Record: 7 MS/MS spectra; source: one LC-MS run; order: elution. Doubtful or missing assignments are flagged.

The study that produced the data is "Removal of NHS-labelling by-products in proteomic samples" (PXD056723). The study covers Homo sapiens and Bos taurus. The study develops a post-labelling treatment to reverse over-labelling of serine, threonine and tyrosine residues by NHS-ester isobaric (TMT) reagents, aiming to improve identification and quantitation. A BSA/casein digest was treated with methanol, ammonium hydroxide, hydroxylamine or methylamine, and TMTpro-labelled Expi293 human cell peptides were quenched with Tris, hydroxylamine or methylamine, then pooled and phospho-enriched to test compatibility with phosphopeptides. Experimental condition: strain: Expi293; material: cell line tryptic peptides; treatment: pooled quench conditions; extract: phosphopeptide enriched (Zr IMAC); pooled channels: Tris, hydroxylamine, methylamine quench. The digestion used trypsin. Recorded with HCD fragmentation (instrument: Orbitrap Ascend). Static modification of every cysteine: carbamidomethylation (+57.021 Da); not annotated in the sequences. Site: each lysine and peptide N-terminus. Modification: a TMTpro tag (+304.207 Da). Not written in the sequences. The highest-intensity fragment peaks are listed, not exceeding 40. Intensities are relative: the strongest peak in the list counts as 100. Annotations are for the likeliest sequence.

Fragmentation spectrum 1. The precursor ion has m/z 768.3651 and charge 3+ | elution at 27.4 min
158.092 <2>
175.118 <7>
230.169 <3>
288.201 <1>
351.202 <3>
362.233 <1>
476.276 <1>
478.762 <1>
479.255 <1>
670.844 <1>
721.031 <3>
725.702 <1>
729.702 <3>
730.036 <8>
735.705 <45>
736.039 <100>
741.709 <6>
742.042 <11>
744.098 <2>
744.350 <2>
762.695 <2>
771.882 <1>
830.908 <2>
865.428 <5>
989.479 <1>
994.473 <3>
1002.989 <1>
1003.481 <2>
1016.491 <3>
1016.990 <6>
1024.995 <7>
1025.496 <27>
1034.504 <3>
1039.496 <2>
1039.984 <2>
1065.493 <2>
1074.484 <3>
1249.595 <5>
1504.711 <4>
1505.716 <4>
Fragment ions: 175.12 (y1+), 288.20 (y2+), 865.43 (y9+), 994.47 (y10+), 1249.60 (y13+), 1504.71 (y16+), 830.91 (y17++), 362.23 (b1+), 476.28 (b2+), 158.09 (y1-NH3+), 744.35 (y16-NH3++), 351.20 (b4-H3PO4++), 478.76 (b7-H3PO4++), 670.84 (b11-H3PO4++), 735.71 (precursor-H3PO4+++), 762.70 (precursor-NH3+++), 736.04 (precursor-H3PO4+++ 13C), 1505.72 (y16+ 13C)
Best hit: GNS[+79.9663]RPGTPSAEGGSTSSTLR
Confidence: 90%
Alternative assignments: nothing close
Molecular formula: C83[13C]7H153N28[15N]2O38P; Calculated monoisotopic mass: 2302.0875 Da; Mass error: -6.1 ppm; Organism: Homo sapiens; Observed mass: 2302.073 Da

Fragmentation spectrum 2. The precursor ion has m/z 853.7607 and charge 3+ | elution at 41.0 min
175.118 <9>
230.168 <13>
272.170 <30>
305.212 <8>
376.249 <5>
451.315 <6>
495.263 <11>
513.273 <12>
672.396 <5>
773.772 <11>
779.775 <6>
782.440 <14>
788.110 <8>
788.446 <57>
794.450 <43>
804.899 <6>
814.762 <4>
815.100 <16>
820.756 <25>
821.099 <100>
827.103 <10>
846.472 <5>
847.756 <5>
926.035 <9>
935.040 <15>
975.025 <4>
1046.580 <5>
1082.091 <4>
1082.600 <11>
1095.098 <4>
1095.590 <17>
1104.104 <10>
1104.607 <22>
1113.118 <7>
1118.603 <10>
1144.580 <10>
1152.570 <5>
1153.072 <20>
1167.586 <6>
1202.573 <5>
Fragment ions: 175.12 (y1+), 272.17 (y2+), 513.27 (y5+), 376.25 (b1+), 1152.57 (b8+), 495.26 (y5-H2O+), 846.47 (y13-H3PO4++), 672.40 (b5-H3PO4+), 975.03 (b13-H3PO4++), 821.10 (precursor-H3PO4+++), 847.76 (precursor-H2O+++), 305.21 (tag ion)
Best hit: AGLGS[+79.9663]PERPPKTS[+79.9663]PGSPR
Confidence: 60%
Alternative assignments: AGLGS[+79.9663]PERPPKTSPGS[+79.9663]PR (25%)
These differ only in where the modification sits.
Organism: Homo sapiens; Observed mass: 2558.260 Da

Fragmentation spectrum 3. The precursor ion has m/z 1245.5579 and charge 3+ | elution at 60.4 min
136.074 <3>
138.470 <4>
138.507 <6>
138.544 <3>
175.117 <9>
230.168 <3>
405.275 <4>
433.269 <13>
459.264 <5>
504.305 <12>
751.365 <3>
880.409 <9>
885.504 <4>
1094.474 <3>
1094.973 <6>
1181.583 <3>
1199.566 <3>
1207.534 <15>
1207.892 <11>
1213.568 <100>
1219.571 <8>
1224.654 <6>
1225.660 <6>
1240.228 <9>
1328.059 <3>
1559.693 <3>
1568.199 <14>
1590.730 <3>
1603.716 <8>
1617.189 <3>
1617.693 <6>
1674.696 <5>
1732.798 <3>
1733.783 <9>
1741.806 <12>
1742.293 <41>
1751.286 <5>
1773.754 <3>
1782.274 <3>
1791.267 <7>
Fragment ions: 175.12 (y1+), 459.26 (y5+), 751.37 (y7+), 880.41 (y8+), 433.27 (b1+), 504.31 (b2+), 885.50 (b7+), 1224.65 (b12-H3PO4+), 405.28 (a1+), 136.07 (immonium Y), 1225.66 (b12-H3PO4+ 13C)
Best hit: QAPGVGAVGGGS[+79.9663]PEREEVGAGYNSEDEYEAAAAR
Confidence: 40%
Alternative assignments: QAPGVGAVGGGSPEREEVGAGYNS[+79.9663]EDEYEAAAAR (10%); QAPGVGAVGGGSPEREEVGAGY[+79.9663]NSEDEYEAAAAR (5%)
These differ only in where the modification sits.
Observed mass: 3733.652 Da

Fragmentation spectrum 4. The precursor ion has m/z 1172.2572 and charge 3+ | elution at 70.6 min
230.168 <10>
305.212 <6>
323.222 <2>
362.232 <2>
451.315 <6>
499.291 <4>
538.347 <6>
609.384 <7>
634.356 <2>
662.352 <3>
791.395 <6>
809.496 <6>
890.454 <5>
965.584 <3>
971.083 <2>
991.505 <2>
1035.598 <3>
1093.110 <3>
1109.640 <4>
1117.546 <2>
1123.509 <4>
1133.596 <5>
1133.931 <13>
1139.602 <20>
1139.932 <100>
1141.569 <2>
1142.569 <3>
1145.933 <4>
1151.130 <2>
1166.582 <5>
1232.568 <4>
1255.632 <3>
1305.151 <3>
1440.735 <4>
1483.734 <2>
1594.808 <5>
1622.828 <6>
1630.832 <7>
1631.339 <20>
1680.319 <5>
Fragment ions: 451.32 (y1+), 538.35 (y2+), 609.38 (y3+), 809.50 (y5+), 965.58 (y7+), 1109.64 (y9+), 971.08 (y14++), 1035.60 (y15++), 1093.11 (y16++), 362.23 (b1+), 499.29 (b2+), 662.35 (b3+), 791.40 (b4+), 890.45 (b5+), 991.51 (b6+), 1117.55 (b8-H3PO4+), 1232.57 (b9-H3PO4+), 1483.73 (b24-H3PO4++), 634.36 (a3+), 1139.60 (precursor-H3PO4+++), 1166.58 (precursor-NH3+++), 305.21 (tag ion)
Best hit: GHYEVTGS[+79.9663]DDETGKLQGSGVSLASK
Confidence: 95%
Alternative assignments: nothing close
Molecular formula: C129[13C]21H244N33[15N]6O54P; Calculated monoisotopic mass: 3513.7810 Da; Mass error: -8.9 ppm; Organism: Homo sapiens; Observed mass: 3513.750 Da

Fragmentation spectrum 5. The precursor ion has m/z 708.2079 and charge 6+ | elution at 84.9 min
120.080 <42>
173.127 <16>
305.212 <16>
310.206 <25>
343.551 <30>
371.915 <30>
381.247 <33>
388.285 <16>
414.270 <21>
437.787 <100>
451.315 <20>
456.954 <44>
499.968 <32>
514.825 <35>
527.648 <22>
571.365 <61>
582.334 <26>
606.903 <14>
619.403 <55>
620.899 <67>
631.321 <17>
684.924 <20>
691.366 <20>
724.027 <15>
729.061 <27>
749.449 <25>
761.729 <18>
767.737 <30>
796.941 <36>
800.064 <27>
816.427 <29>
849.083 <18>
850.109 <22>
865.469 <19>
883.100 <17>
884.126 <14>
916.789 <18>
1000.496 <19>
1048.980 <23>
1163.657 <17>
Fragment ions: 631.32 (y8++), 724.03 (y18+++), 800.06 (y20+++), 849.08 (y21+++), 437.79 (b2++), 514.83 (b4++), 343.55 (b4+++), 571.37 (b5++), 381.25 (b5+++), 620.90 (b6++), 414.27 (b6+++), 684.92 (b7++), 456.95 (b7+++), 749.45 (b8++), 499.97 (b8+++), 1163.66 (y8-H3PO4+), 582.33 (y8-H3PO4++), 796.94 (y13-H3PO4++), 865.47 (y14-H3PO4++), 120.08 (immonium F), 305.21 (tag ion)
Best hit: HKPGIVQETTFDLGGDIHSGTALPTSKS[+79.9663]TTR
Confidence: 25%
Alternative assignments: HKPGIVQETTFDLGGDIHSGTALPTS[+79.9663]KSTTR (25%); HKPGIVQETTFDLGGDIHSGTALPTSKST[+79.9663]TR (10%); HKPGIVQETTFDLGGDIHSGTALPTSKSTT[+79.9663]R (10%)
These differ only in where the modification sits.
Observed mass: 4243.204 Da

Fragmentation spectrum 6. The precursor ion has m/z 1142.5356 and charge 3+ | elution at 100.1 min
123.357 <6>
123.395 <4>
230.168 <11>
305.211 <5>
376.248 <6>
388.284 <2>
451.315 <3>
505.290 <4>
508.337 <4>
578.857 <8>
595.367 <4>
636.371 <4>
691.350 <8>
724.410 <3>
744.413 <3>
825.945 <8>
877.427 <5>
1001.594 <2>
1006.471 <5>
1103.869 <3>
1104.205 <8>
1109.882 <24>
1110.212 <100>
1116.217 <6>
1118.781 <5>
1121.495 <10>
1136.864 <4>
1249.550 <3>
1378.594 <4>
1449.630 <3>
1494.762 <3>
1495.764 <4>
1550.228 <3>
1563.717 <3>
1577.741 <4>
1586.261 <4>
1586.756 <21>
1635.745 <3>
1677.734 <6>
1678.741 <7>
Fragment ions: 451.32 (y1+), 508.34 (y2+), 595.37 (y3+), 724.41 (y4+), 578.86 (y5++), 636.37 (y6++), 376.25 (b1+), 505.29 (b2+), 691.35 (b4+), 877.43 (b5+), 1006.47 (b6+), 1121.50 (b7+), 1249.55 (b8+), 1378.59 (b9+), 1449.63 (b10+), 1677.73 (b12+), 744.41 (y8-H3PO4++), 825.95 (y9-H3PO4++), 1109.88 (precursor-H3PO4+++), 1136.86 (precursor-NH3+++), 305.21 (tag ion), 1678.74 (b12+ 13C)
Best hit: AEGEWEDQEALDYFS[+79.9663]DKESGK
Confidence: 99%
Alternative assignments: nothing close
Molecular formula: C129[13C]21H225N28[15N]6O54P; Calculated monoisotopic mass: 3424.6170 Da; Mass error: -9.3 ppm; Organism: Homo sapiens; Observed mass: 3424.585 Da

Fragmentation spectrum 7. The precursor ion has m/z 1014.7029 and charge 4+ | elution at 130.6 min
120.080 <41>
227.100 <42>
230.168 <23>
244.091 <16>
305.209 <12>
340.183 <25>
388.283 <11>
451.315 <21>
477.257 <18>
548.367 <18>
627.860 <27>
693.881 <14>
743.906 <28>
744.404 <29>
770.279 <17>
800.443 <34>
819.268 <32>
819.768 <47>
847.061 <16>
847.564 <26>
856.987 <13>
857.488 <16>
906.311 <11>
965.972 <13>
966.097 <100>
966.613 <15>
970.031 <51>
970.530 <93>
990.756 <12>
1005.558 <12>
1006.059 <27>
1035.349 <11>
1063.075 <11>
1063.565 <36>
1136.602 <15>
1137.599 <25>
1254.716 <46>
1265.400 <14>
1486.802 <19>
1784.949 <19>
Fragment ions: 1254.72 (y8+), 627.86 (y8++), 1486.80 (y10+), 743.91 (y10++), 800.44 (y11++), 856.99 (y12++), 970.03 (y14++), 1005.56 (y15++), 1063.08 (y16++), 1136.60 (y17++), 477.26 (b2+), 906.31 (b5+), 1035.35 (b6+), 1265.40 (b8+), 340.18 (PEI internal), 120.08 (immonium F), 305.21 (tag ion), 744.40 (y10++ 13C), 857.49 (y12++ 13C), 970.53 (y14++ 13C), 1006.06 (y15++ 13C)
Best hit: GDM[+15.9949]S[+79.9663]DEDDENEFFDAPEIITMPENLGHKR
Confidence: 90%
Alternative assignments: nothing close
Molecular formula: C157[13C]14H262N39[15N]4O64PS2; Calculated monoisotopic mass: 4054.8099 Da; Mass error: -6.7 ppm; Organism: Homo sapiens; Observed mass: 4054.782 Da